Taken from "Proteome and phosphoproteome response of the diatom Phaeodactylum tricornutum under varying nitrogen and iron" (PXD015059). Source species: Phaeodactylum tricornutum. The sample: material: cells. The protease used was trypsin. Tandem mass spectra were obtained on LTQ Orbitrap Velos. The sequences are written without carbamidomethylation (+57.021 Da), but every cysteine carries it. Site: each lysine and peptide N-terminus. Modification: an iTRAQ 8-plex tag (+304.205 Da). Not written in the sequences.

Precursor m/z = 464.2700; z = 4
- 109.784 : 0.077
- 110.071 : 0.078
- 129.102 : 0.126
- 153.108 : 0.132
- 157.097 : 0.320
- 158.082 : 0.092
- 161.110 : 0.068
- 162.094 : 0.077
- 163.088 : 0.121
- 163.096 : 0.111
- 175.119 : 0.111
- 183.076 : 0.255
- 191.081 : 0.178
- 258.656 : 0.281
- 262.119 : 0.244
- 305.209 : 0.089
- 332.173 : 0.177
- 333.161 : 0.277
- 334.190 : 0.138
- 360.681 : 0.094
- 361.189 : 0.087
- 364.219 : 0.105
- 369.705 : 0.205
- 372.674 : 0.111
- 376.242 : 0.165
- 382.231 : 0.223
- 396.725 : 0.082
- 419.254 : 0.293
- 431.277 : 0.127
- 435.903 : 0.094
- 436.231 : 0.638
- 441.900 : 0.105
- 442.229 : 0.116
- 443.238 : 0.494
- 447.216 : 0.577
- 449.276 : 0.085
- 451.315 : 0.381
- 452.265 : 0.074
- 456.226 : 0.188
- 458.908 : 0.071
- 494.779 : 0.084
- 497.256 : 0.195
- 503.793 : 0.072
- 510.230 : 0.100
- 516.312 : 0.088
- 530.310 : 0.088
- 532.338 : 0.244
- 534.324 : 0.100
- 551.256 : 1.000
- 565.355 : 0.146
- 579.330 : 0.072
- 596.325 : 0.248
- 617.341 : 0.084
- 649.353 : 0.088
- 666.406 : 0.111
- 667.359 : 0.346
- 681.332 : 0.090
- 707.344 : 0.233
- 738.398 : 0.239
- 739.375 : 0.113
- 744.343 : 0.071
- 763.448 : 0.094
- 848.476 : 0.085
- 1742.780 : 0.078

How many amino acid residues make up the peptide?
The peptide is 14 residues long.

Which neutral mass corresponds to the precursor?
Using (m/z − 1.00728) × 4, the mass is 1853.051 Da.

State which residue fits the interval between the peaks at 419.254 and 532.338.
Observed 113.084, residue mass 113.084, matched to leucine or isoleucine (L/I).

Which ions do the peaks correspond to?
y1 (451.315), y3 (565.355), y4 (666.406), y5 (763.448), y5^2+ (382.231), y8^2+ (503.793), b1 (419.254), b2 (532.338), b6 (848.476), y9-18^2+ (530.310), y11-18^2+ (617.341), whole tag (305.209)

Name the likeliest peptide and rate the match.
NLASSAVGSPTGGK
How sure: secure
Next best: -

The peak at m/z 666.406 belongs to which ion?
m/z 666.406 is labelled y4, which refers to the last 4 residues (TGGK), charge 1+.

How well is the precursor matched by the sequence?
The calculated m/z comes out at 464.2690, for an error of +2.2 ppm.

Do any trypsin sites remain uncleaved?
None.